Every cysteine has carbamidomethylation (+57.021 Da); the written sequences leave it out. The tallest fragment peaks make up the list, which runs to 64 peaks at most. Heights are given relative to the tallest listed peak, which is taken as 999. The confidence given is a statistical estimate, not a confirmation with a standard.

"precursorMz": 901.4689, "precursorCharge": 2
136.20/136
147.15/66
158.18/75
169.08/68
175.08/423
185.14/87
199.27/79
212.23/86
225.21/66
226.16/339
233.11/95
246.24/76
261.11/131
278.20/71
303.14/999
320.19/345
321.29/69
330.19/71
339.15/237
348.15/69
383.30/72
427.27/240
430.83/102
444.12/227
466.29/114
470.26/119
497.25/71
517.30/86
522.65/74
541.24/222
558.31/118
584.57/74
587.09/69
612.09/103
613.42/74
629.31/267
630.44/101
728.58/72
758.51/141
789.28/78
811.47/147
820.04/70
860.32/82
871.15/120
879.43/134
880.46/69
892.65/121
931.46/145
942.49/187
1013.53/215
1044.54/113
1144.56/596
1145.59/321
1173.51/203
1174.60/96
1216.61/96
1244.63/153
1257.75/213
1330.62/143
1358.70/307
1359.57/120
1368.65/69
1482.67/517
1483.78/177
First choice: YRPQIMAALEANPTAR
Confidence: 0.99
PTMs: none; Formula: C78H128N24O23S; Calculated mass: 1800.9305 Da; Matched intensity: 72%; Bonds covered: 14 of 15; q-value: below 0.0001; Residues whose order the peaks leave open: P3-Q4
Fragment matches:
- 158.18: y1-NH3
- 175.08: y1
- 246.24: y2
- 303.14: b2-NH3
- 320.19: b2
- 330.19: y3-NH3
- 427.27: y4-NH3 or y8-H2O^2+
- 444.12: y4
- 466.29: b8^2+
- 517.30: a4
- 541.24: y5-NH3
- 558.31: y5
- 629.31: y6
- 630.44: y6 isotope
- 728.58: b13^2+
- 758.51: y7
- 789.28: b6
- 820.04: y15^2+
- 860.32: b7
- 892.65: p-H2O^2+
- 931.46: b8
- 942.49: y9
- 1013.53: y10
- 1044.54: b9
- 1144.56: y11
- 1145.59: y11 isotope
- 1173.51: b10
- 1174.60: b10 isotope
- 1216.61: a11
- 1244.63: b11
- 1257.75: y12
- 1358.70: b12
- 1359.57: b12 isotope
- 1368.65: y13-NH3
- 1482.67: y14
- 1483.78: y14 isotope

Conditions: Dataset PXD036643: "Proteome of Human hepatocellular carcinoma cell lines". Organism(s): Homo sapiens. Sample details: run type: fraction series; strain: HCCLM3; material: cultured cells; health: hepatocellular carcinoma; medium: DMEM with 10% fetal bovine serum; extract: whole-cell lysate tryptic peptides, high-pH reversed-phase fractionated; fraction: 6. Digestion: trypsin. The instrument was Q Exactive HF, and the fragmentation method was HCD. MS2 resolution: low (0.5 m/z tolerance).